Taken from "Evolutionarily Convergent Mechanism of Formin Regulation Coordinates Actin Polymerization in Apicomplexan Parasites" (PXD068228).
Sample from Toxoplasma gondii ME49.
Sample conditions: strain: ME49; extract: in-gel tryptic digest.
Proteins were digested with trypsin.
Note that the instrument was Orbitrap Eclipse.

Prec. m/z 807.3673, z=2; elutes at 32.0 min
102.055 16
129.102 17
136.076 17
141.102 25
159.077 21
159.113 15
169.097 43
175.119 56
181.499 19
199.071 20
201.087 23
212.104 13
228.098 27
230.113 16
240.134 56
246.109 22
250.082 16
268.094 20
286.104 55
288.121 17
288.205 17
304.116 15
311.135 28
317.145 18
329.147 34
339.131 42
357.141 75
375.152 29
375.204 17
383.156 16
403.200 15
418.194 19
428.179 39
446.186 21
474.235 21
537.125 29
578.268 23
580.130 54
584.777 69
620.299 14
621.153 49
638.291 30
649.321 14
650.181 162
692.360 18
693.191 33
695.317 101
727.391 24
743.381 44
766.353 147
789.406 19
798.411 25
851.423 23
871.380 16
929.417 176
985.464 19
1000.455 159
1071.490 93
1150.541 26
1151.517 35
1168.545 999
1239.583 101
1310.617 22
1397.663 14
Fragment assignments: a1 at 102.055, immonium Y at 136.076, int AP-CO at 141.102, int SA at 159.077, int AP at 169.097, y1 at 175.119, b2-H2O at 199.071, int SAA-H2O at 212.104, int SSA-H2O at 228.098, int SAA at 230.113, int AAP at 240.134, int SSA at 246.109, b3-H2O at 286.104, b3 at 304.116, int SSAA at 317.145, b4-H2O at 357.141, b4 at 375.152, int PAAY at 403.200, a5 at 418.194, b5-H2O at 428.179, b5 at 446.186, int PAAYA at 474.235, y12²⁺ at 584.777, y13²⁺ at 620.299, y6 at 638.291, y7 at 695.317, y8 at 766.353, y9 at 929.417, y10 at 1000.455, y11 at 1071.490, y12-H2O at 1150.541, y12-NH3 at 1151.517, y12 at 1168.545, y13 at 1239.583, y14 at 1310.617, y15 at 1397.663
First choice: ESSAAPAAYAGSGMSTR
How sure: 99%
Theoretical neutral mass: 1612.7151 Da; Precursor mass error: +3.0 ppm; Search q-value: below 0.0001; From protein: SANT domain-containing protein (TGME49_237520, S8GDT4); Observed mass: 1612.720 Da